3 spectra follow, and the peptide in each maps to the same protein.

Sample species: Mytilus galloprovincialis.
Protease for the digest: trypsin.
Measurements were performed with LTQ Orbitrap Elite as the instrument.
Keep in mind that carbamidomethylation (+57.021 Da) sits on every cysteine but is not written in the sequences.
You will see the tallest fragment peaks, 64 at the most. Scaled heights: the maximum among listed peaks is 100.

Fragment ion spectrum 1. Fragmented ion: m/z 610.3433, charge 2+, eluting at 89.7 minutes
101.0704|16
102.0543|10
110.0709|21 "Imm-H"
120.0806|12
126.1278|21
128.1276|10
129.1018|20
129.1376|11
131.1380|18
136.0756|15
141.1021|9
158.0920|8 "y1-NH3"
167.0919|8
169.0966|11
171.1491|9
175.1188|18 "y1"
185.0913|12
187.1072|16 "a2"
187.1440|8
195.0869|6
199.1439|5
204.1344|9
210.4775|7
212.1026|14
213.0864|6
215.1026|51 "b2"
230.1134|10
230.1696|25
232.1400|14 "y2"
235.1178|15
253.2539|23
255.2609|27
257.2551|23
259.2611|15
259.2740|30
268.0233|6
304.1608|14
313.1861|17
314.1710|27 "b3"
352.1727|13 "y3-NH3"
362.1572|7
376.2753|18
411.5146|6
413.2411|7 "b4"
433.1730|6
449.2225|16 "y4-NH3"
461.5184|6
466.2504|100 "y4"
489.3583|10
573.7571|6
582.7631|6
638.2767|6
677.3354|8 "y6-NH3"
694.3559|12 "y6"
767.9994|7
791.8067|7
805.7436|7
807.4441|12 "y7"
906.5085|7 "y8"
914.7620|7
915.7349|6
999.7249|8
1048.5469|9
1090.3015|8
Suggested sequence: VDVVILDPHGR
Probability: 99%
Not ruled out: none

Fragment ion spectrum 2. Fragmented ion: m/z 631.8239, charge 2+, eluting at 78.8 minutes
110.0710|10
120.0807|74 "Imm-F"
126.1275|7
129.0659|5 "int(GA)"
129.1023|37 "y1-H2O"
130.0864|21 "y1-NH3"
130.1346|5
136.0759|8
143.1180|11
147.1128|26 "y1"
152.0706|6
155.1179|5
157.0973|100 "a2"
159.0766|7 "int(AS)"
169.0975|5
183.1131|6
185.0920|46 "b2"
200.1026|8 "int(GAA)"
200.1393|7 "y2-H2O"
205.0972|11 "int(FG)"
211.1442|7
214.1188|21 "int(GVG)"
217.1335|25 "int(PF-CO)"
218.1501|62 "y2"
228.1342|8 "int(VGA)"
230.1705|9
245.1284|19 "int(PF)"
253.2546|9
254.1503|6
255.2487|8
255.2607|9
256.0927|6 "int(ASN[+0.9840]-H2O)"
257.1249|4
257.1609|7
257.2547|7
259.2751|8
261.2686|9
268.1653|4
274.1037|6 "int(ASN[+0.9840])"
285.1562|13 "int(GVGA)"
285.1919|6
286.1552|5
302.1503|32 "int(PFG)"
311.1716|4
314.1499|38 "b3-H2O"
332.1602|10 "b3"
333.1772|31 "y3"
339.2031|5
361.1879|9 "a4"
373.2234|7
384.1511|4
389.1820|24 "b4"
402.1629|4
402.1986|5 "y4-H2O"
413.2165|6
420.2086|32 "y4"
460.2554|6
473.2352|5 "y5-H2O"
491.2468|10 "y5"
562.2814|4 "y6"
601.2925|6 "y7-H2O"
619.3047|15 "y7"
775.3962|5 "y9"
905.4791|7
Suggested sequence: SPFGVGVGAASN[+0.9840]AK
Probability: 99%
Not ruled out: none

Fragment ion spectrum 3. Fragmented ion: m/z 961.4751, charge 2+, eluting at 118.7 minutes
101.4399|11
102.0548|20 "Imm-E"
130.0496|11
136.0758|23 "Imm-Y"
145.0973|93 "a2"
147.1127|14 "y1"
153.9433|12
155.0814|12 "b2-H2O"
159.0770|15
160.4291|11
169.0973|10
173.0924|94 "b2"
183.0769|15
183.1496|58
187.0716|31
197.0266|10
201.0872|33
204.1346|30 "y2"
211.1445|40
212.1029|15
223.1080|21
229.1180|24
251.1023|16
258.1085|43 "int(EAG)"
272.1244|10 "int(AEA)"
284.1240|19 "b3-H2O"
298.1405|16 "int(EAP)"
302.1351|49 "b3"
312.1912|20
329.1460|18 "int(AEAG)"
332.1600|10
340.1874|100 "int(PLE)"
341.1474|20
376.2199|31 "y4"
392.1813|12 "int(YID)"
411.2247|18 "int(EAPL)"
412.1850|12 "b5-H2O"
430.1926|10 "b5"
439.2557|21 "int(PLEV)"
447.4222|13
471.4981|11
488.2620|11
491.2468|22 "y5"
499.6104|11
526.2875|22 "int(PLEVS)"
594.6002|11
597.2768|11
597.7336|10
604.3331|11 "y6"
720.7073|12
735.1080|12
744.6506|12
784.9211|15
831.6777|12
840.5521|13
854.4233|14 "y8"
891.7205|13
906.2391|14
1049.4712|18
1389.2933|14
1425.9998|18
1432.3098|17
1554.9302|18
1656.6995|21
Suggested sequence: TAEAGEAPLEVSYIDATGK
Probability: 99%
Not ruled out: none

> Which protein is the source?
Calponin-homology (CH) domain-containing protein (MGAL_10B092334B, A0A8B6CEG0).